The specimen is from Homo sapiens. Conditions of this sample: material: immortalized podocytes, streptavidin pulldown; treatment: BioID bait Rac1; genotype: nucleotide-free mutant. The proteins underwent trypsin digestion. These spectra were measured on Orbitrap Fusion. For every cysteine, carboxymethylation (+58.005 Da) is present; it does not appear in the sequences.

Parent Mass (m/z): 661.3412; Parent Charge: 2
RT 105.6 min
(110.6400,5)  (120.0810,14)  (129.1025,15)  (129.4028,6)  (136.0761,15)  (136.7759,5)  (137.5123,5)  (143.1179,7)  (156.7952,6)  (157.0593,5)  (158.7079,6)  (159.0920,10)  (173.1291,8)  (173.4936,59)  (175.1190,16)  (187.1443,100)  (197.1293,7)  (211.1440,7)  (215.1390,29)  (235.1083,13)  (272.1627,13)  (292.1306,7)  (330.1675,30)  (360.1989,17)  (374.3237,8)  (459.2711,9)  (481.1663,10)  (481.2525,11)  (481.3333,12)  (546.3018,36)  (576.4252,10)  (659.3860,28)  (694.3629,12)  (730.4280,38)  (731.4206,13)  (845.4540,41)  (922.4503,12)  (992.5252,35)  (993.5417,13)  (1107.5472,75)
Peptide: TLDFDALSVGQR (99%)
Modifications: none; Elemental formula: C57H92N16O20; Monoisotopic mass: 1320.6674 Da; Intensity explained: 64%; Cleavages seen: 9 of 11; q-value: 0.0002; Protein's organism: Homo sapiens; Precursor neutral mass: 1320.668 Da; Order not fixed by the main ion series: T1-L2, G10-Q11
Peak annotations: 120.0810 is F immonium; 175.1190 is y1; 187.1443 is a2; 197.1293 is b2-H2O; 215.1390 is b2; 272.1627 is ALS internal; 330.1675 is b3; 360.1989 is y3; 459.2711 is y4; 546.3018 is y5; 659.3860 is y6; 730.4280 is y7; 845.4540 is y8; 992.5252 is y9; 1107.5472 is y10